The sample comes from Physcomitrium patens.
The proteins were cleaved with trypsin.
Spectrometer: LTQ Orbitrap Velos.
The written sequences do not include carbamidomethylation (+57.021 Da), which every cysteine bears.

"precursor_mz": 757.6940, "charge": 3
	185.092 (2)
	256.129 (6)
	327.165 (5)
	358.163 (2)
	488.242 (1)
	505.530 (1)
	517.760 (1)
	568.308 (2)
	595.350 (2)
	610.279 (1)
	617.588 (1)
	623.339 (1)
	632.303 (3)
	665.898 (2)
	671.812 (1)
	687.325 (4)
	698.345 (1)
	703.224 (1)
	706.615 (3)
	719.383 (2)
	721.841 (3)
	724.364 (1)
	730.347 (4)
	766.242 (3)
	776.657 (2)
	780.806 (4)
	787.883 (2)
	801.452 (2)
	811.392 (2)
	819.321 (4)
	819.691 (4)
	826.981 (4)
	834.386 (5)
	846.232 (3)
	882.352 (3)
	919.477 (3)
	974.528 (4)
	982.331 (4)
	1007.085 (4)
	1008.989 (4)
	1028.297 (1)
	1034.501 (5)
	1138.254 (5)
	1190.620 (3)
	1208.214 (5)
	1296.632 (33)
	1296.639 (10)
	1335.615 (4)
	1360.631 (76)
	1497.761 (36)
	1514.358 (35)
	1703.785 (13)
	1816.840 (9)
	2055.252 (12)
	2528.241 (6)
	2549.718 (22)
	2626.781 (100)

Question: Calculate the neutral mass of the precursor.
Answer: Subtract 1.00728 from the m/z and multiply the result by 3: 2270.060 Da.

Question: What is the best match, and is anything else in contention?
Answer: [+42.0106]-AAAAQLEDVPNDSLFHEVM[+15.9949]R
Posterior probability: 0.99

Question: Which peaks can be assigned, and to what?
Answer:
687.325 y5
834.386 y6
1034.501 y8
517.760 y8^2
632.303 y10^2
1360.631 y11
730.347 y12^2
787.883 y13^2
1703.785 y14
1816.840 y15
185.092 b2
256.129 b3
327.165 b4
568.308 b6
1296.632 y11-CH4SO
671.812 y11-H2O^2
721.841 y12-NH3^2
358.163 int LED

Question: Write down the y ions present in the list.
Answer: y5, y6, y8, y10, y11, y12, y13, y14 and y15.

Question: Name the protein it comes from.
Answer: adenylate kinase (LOC112275717, A9RQJ3), residues 2 to 21.

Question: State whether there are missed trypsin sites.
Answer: No site was missed.

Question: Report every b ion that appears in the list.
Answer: b2, b3, b4 and b6.